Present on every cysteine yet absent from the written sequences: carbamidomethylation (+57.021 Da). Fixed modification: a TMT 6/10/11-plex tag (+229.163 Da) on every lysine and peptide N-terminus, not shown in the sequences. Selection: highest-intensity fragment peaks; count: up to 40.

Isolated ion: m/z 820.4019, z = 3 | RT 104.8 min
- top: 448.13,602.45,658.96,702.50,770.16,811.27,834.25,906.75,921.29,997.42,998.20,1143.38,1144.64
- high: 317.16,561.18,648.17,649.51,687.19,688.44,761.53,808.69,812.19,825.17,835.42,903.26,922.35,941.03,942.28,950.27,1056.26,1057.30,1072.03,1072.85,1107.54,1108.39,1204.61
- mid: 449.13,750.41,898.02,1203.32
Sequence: DGDGIFSPGGAISNMYSIMAAR
Estimated probability: 0.99
Modifications: only the fixed ones
Chemical formula: C103[13C]4H168N27[15N]O34S2
Share of listed intensity explained: 79%
Backbone bonds with an ion: 13 of 21
Source protein: Glutamate decarboxylase 1 (Gad1, P48318)
Location: 242-263
Species: Mus musculus
Observed mass: 2458.184 Da
Ions assigned:
mz,ion
448.13,y4
561.18,y5
648.17,y6
811.27,y7
942.28,y8
1056.26,y9
1143.38,y10
770.16,y15^2
687.19,b5
834.25,b6
921.29,b7
1203.32,b11
602.45,b11^2
658.96,b12^2
702.50,b13^2
825.17,b15^2
906.75,b16^2
950.27,b17^2
1072.03,b19^2
1107.54,b20^2
903.26,b7-18
750.41,b14-18^2
941.03,b17-18^2
997.42,b18-18^2
317.16,y3 or a1
449.13,y4 isotope
812.19,y7 isotope
835.42,b6 isotope
922.35,b7 isotope
1057.30,y9 isotope

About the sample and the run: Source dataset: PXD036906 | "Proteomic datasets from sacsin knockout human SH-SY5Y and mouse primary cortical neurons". Sample origin: Mus musculus. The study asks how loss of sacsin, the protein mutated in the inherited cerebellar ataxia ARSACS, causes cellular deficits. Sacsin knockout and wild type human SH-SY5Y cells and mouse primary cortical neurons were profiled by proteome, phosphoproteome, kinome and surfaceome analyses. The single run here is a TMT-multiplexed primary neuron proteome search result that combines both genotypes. Digest: trypsin. Fragmentation: CID. The fragment scans are low resolution (about ±0.5 m/z).